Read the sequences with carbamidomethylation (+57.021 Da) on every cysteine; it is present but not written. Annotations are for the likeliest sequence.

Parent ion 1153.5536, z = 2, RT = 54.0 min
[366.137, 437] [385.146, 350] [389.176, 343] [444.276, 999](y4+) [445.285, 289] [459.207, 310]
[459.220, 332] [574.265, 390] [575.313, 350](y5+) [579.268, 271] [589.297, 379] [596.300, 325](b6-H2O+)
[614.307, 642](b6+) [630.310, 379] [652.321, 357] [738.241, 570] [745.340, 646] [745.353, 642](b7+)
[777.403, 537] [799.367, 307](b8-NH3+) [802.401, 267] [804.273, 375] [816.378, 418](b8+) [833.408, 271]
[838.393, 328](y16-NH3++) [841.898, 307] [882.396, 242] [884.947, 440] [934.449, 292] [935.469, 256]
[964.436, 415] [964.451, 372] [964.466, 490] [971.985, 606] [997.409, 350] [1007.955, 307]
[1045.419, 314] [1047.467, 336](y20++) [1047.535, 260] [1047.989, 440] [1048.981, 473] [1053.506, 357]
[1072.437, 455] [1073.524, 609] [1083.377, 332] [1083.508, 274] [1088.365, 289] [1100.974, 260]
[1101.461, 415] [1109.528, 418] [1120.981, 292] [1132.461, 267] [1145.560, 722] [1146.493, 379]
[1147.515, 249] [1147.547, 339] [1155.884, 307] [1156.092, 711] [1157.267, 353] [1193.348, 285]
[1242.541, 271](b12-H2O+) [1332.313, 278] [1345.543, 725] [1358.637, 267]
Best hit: VLEGNTMADESLITGEAMPVTK (confidence 0.90)
Precursor mass error: -11.1 ppm | Intensity explained: 18% | Cleavages seen: 6 of 21 | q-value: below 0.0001 | Order taken from the database: V1-L2, E3-T6, D9-A17, P19-K22

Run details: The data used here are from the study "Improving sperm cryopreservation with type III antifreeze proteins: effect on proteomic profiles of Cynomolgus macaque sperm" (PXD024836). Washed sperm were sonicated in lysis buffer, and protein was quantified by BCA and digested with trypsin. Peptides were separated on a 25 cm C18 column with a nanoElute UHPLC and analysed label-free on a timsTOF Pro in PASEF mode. The sample: organism: Macaca fascicularis; material: sperm. The digesting enzyme was trypsin. For these measurements the instrument was timsTOF Pro.